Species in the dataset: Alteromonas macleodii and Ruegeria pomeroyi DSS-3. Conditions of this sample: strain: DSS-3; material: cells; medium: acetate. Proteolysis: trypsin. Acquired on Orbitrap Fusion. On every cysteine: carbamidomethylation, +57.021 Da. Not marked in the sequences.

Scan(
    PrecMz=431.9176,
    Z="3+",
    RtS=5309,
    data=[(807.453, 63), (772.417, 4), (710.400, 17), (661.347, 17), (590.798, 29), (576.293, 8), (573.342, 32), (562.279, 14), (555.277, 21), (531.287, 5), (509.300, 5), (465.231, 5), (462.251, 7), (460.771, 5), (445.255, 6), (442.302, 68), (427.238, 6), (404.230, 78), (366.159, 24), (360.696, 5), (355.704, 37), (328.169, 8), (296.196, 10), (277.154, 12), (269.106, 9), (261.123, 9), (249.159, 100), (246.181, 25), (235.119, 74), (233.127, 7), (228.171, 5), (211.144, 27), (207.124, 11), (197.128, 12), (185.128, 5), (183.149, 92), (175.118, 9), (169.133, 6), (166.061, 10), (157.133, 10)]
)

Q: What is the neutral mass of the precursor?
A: The value is 1292.731 Da, the product of (m/z − 1.00728) and 3.

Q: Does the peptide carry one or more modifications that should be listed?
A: No.

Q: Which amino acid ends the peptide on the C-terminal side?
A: K, lysine.

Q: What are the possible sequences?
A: IYPLPHMPVVK [0.99]

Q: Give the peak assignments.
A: 246.181 [y2] | 442.302 [y4] | 573.342 [y5] | 710.400 [y6] | 355.704 [y6++] | 807.453 [y7] | 404.230 [y7++] | 460.771 [y8++] | 509.300 [y9++] | 277.154 [b2] | 228.171 [y2-H2O] | 249.159 [a2] | 169.133 [int(PV-CO)] | 183.149 [int(PL-CO)] | 197.128 [int(PV)] | 207.124 [int(PH-CO)] | 211.144 [int(PL)] | 233.127 [int(YP-CO)] | 235.119 [int(PH)] | 261.123 [int(YP)] | 269.106 [int(HM)] | 296.196 [int(PVV)] | 328.169 [int(MPV)] | 366.159 [int(PHM)] | 427.238 [int(MPVV)] | 445.255 [int(PLPH)] | 465.231 [int(HMPV)] | 562.279 [int(PHMPV)] | 576.293 [int(PLPHM)] | 661.347 [int(PHMPVV)]

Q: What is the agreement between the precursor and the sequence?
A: m/z (calc) = 431.9178; error = -0.4 ppm.